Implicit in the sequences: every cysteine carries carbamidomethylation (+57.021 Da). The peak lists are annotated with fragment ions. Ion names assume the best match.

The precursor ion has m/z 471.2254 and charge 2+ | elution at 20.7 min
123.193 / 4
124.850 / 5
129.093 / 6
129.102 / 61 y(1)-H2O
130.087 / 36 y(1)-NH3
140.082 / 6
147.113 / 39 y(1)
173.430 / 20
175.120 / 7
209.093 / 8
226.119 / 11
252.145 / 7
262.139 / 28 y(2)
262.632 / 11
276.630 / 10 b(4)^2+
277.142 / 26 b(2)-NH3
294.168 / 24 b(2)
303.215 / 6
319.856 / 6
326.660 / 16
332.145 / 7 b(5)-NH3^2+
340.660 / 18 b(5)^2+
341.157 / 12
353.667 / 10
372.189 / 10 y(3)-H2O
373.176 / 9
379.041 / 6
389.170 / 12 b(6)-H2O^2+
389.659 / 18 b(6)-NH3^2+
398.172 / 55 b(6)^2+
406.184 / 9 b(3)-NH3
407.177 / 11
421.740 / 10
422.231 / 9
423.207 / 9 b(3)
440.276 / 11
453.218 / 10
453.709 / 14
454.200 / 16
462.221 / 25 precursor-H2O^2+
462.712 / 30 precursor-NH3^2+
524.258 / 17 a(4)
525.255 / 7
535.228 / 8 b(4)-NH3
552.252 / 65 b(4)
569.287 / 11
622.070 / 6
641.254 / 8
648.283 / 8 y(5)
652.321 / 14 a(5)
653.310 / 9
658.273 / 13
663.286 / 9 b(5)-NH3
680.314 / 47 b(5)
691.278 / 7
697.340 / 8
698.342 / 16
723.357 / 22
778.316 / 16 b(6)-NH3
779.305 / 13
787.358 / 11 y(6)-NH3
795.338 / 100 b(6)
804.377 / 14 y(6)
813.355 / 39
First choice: HREEQDK
Confidence: 99%
Not ruled out: n/a
Chemical formula: C37H60N14O15; Calculated mass: 940.4363 Da; Error: -0.0 ppm; Explained intensity: 65%; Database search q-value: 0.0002; Residues the ladder does not order: none

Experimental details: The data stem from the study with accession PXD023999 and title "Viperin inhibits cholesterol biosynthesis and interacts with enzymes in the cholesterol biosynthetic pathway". The origin of the sample is Homo sapiens. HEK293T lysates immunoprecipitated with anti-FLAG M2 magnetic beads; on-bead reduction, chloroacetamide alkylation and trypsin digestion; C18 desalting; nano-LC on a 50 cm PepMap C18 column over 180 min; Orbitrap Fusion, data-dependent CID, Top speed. Conditions of this sample: strain: HEK293T; material: cells; genotype: 3x-FLAG-viperin overexpression; treatment: anti-FLAG pull-down; extract: anti-FLAG immunoprecipitation. Proteins were subjected to digestion with trypsin. Fragmentation: HCD; instrument: Orbitrap Fusion.